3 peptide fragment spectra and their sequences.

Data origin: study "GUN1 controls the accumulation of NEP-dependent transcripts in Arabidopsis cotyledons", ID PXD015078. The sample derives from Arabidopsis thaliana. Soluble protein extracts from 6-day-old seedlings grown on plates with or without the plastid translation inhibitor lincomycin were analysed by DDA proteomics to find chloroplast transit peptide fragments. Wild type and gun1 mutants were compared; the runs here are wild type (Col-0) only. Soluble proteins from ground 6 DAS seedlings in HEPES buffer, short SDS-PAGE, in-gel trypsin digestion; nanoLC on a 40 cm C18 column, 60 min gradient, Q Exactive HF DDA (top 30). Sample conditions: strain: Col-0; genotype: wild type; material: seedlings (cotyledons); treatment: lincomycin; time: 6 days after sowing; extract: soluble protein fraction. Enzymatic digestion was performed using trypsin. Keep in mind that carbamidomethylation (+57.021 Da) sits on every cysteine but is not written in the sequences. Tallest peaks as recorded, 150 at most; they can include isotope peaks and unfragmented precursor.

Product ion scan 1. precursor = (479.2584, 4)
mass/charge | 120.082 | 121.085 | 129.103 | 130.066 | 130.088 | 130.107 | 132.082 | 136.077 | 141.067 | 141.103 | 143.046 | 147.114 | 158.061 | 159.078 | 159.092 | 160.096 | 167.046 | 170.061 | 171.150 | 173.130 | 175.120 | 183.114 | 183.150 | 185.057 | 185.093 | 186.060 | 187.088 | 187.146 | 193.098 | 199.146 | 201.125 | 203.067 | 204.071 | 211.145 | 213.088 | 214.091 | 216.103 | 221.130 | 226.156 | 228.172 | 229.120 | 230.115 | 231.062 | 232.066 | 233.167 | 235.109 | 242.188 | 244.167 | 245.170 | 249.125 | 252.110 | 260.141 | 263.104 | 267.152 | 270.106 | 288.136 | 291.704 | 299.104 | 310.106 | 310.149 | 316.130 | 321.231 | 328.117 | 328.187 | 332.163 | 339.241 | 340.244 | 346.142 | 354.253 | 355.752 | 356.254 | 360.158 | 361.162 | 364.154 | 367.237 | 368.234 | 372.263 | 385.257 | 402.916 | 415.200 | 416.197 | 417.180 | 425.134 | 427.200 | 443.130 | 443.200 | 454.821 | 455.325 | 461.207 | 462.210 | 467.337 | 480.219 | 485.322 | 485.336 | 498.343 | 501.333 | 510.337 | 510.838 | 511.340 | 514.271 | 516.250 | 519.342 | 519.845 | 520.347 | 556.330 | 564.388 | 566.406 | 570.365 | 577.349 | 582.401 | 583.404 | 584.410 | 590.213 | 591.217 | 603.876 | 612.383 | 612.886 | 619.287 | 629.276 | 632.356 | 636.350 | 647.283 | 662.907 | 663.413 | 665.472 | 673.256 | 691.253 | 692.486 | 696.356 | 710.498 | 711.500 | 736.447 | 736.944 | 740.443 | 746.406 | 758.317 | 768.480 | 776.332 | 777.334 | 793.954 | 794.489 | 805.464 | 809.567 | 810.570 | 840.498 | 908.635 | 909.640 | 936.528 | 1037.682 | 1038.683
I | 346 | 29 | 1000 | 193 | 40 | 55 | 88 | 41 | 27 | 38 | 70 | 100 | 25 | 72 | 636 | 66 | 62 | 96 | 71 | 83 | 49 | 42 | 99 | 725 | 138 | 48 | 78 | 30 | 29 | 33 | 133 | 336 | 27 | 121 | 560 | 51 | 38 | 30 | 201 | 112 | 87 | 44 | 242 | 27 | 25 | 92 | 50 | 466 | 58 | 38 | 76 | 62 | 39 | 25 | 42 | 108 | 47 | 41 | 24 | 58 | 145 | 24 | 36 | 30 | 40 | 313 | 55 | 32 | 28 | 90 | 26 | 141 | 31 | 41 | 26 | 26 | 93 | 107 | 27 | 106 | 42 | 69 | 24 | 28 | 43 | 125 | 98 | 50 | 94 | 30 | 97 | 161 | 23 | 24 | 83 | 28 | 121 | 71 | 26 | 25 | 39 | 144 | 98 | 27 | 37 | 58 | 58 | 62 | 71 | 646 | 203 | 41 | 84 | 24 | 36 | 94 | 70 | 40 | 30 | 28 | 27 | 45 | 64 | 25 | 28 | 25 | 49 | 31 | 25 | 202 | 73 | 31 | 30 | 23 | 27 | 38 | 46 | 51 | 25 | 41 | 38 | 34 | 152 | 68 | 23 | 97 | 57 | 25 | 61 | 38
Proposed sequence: DDPDFTWEVVKPLKPK (very strong, 99%)
Explained intensity: 58%
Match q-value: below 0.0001
Species: Arabidopsis thaliana
Observed mass: 1913.004 Da
Annotated peaks: 147.11 = y1; 244.17 = y2; 372.26 = y3; 582.40 = y5; 291.70 = y5^2; 710.50 = y6; 355.75 = y6^2; 809.57 = y7; 908.64 = y8; 454.82 = y8^2; 1037.68 = y9; 519.34 = y9^2; 612.38 = y10^2; 662.91 = y11^2; 736.45 = y12^2; 793.95 = y13^2; 231.06 = b2; 328.12 = b3; 590.21 = b5; 129.10 = y1-H2O; 130.09 = y1-NH3; 226.16 = y2-H2O; 354.25 = y3-H2O; 467.34 = y4-H2O; 510.34 = y9-H2O^2; 603.88 = y10-NH3^2; 310.11 = b3-H2O; 425.13 = b4-H2O; 673.26 = b6-H2O; 203.07 = a2; 328.19 = internal EVV; 339.24 = internal KPL; 346.14 = internal DFT-H2O; 360.16 = internal PDF; 364.15 = internal DFT; 415.20 = internal WEV; 417.18 = internal TWE; 461.21 = internal PDFT; 514.27 = internal WEVV; 516.25 = internal TWEV; 647.28 = internal PDFTW; 776.33 = internal PDFTWE; 120.08 = immonium F; 159.09 = immonium W; 121.09 = immonium F+i; 130.11 = y1-H2O+i; 160.10 = immonium W+i; 204.07 = a2+i; 232.07 = b2+i; 245.17 = y2+i; 340.24 = internal KPL+i; 356.25 = y6^2+i; 361.16 = internal PDF+i; 455.33 = y8^2+i; 462.21 = internal PDFT+i; 510.84 = y9-H2O^2+i; 511.34 = y9-H2O^2+2i; 519.85 = y9^2+i; 520.35 = y9^2+2i; 583.40 = y5+i; 584.41 = y5+2i; 591.22 = b5+i; 612.89 = y10^2+i; 663.41 = y11^2+i; 711.50 = y6+i; 736.94 = y12^2+i; 777.33 = internal PDFTWE+i; 810.57 = y7+i; 909.64 = y8+i; 1038.68 = y9+i

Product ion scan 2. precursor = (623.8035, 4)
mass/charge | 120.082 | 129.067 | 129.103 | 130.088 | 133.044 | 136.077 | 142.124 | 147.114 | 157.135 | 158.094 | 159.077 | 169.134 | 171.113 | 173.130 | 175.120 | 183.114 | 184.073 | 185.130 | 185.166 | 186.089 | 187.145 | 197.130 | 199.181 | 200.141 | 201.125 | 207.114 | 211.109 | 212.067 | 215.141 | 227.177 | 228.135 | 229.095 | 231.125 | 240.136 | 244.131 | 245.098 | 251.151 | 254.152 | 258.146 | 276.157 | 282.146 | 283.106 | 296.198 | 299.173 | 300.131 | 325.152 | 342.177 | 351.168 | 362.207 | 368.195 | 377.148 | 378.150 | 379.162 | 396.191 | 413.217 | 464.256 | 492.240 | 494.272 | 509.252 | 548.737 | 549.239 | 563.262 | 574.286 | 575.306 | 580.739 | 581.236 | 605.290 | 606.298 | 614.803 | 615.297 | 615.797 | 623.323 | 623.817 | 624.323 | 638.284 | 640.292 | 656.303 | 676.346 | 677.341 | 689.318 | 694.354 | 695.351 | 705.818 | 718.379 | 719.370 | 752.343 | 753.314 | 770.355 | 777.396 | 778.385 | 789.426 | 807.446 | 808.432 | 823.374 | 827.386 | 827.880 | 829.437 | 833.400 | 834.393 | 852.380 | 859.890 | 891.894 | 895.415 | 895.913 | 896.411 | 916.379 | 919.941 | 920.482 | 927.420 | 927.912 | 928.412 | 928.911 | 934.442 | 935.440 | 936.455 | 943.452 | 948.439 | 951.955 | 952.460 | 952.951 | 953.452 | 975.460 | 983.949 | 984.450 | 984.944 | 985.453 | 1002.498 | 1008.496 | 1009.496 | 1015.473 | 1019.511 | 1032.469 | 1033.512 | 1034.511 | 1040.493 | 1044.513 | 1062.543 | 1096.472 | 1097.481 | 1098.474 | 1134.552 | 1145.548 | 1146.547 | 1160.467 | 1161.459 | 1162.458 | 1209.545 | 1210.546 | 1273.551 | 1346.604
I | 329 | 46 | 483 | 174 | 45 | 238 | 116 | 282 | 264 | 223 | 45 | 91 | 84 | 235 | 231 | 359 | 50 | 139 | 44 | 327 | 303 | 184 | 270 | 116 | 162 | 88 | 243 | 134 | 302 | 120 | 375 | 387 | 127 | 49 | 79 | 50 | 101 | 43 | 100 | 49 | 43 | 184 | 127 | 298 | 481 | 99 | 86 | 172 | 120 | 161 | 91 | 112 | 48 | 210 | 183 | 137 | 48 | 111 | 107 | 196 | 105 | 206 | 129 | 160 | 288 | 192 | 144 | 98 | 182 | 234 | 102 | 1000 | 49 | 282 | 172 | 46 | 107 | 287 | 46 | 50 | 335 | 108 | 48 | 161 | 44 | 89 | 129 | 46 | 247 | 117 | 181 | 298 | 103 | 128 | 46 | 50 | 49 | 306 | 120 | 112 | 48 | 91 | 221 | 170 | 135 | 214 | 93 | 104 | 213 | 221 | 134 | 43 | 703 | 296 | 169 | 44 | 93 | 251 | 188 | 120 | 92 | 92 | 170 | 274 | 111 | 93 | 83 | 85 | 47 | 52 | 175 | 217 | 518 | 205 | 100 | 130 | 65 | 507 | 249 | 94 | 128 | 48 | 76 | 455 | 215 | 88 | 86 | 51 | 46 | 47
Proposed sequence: LNNAILAEDKHLPM[Oxidation]YDEM[Oxidation]SQK (very strong, 99%)
Explained intensity: 36%
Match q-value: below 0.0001
Observed mass: 2491.185 Da
Annotated peaks: 147.11 = y1; 362.21 = y3; 509.25 = y4; 638.28 = y5; 753.31 = y6; 916.38 = y7; 1160.47 = y9; 580.74 = y9^2; 1273.55 = y10; 705.82 = y11^2; 827.39 = y13^2; 891.89 = y14^2; 927.42 = y15^2; 983.95 = y16^2; 656.30 = y16^3; 1040.49 = y17^2; 228.14 = b2; 342.18 = b3; 413.22 = b4; 129.10 = y1-H2O; 130.09 = y1-NH3; 258.15 = y2-NH3; 574.29 = y5-CH4SO; 689.32 = y6-CH4SO; 852.38 = y7-CH4SO; 1096.47 = y9-CH4SO; 548.74 = y9-CH4SO^2; 859.89 = y14-CH4SO^2; 895.42 = y15-CH4SO^2; 951.96 = y16-CH4SO^2; 1008.50 = y17-CH4SO^2; 211.11 = b2-NH3; 325.15 = b3-NH3; 396.19 = b4-NH3; 200.14 = a2; 299.17 = internal NAI; 300.13 = internal NNA; 494.27 = internal DKHL; 136.08 = immonium Y; 549.24 = y9-CH4SO^2+i; 581.24 = y9^2+i; 895.91 = y15-CH4SO^2+i; 896.41 = y15-CH4SO^2+2i; 952.46 = y16-CH4SO^2+i; 984.45 = y16^2+i; 984.94 = y16^2+2i; 985.45 = y16^2+3i; 1097.48 = y9-CH4SO+i

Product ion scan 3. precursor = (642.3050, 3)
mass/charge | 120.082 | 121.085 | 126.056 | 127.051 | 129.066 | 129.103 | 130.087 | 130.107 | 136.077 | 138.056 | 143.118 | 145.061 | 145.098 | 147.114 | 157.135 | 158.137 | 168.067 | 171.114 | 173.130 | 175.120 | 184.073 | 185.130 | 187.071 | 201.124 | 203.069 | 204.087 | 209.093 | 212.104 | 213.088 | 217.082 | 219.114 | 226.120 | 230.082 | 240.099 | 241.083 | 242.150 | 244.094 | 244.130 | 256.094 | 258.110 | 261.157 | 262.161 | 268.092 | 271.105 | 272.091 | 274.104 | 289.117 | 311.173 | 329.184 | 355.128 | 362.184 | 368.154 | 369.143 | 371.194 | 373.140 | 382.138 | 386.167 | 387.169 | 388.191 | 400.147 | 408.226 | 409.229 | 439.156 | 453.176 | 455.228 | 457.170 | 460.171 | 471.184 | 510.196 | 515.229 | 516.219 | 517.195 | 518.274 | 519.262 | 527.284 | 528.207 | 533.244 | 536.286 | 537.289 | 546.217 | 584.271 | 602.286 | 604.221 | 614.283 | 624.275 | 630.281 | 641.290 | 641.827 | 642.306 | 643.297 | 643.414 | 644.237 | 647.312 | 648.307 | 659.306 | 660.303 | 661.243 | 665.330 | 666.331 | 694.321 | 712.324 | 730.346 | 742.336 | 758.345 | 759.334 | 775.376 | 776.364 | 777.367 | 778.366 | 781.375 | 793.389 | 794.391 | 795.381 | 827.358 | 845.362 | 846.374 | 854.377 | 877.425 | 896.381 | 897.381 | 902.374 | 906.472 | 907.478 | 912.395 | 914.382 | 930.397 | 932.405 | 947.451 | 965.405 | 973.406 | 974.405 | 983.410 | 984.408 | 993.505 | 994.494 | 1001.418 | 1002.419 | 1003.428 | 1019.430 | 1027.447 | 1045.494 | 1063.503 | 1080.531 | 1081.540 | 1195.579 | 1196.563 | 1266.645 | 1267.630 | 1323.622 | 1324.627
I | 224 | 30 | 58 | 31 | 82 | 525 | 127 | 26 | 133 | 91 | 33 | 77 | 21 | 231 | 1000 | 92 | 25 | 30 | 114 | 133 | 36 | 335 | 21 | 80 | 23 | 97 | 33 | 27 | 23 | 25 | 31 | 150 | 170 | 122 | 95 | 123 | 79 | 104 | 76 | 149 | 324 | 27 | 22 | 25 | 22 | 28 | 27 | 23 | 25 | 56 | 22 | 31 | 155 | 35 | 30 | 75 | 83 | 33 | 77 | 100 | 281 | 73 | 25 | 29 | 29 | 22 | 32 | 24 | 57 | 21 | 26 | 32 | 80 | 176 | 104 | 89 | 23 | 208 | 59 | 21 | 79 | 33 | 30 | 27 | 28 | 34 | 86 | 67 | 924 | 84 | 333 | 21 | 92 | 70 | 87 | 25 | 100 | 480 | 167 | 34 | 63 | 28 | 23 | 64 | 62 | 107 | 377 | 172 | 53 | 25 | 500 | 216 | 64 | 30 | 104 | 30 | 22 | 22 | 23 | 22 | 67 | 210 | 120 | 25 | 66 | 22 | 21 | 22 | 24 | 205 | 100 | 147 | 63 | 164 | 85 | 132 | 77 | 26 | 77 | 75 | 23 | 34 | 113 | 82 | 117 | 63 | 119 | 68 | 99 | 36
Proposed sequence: AIGSGSEGADSSLQEQFNK (very strong, 99%)
Explained intensity: 70%
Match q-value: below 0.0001
Observed mass: 1923.893 Da
Annotated peaks: 147.11 = y1; 261.16 = y2; 408.23 = y3; 536.29 = y4; 665.33 = y5; 793.39 = y6; 906.47 = y7; 993.51 = y8; 1080.53 = y9; 1195.58 = y10; 1323.62 = y12; 185.13 = b2; 242.15 = b3; 329.18 = b4; 602.29 = b7; 659.31 = b8; 730.35 = b9; 845.36 = b10; 932.41 = b11; 1019.43 = b12; 129.10 = y1-H2O; 130.09 = y1-NH3; 244.13 = y2-NH3; 518.27 = y4-H2O; 519.26 = y4-NH3; 647.31 = y5-H2O; 648.31 = y5-NH3; 775.38 = y6-H2O; 776.36 = y6-NH3; 388.19 = y6-H2O^2; 1063.50 = y9-NH3; 311.17 = b4-H2O; 455.23 = b6-H2O; 584.27 = b7-H2O; 712.32 = b9-H2O; 827.36 = b10-H2O; 914.38 = b11-H2O; 1001.42 = b12-H2O; 157.14 = a2; 642.31 = p^3; 127.05 = internal GS-H2O; 129.07 = internal GA; 143.12 = internal IG-CO; 145.06 = internal GS; 171.11 = internal IG; 173.13 = internal SL-CO; 187.07 = internal EG; 201.12 = internal SL; 203.07 = internal DS; 217.08 = internal SE; 240.10 = internal QE-H2O; 244.09 = internal GAD; 256.09 = internal GSE-H2O; 258.11 = internal QE; 274.10 = internal GSE; 289.12 = internal GSGS; 371.19 = internal LQE; 373.14 = internal EGAD; 386.17 = internal QEQ; 120.08 = immonium F; 121.09 = immonium F+i; 130.11 = y1-H2O+i; 158.14 = a2+i; 262.16 = y2+i; 387.17 = internal QEQ+i; 409.23 = y3+i; 537.29 = y4+i; 666.33 = y5+i; 777.37 = y6-NH3+i; 778.37 = y6-NH3+2i; 794.39 = y6+i; 907.48 = y7+i; 1002.42 = b12-H2O+i; 1003.43 = b12-H2O+2i; 1081.54 = y9+i; 1324.63 = y12+i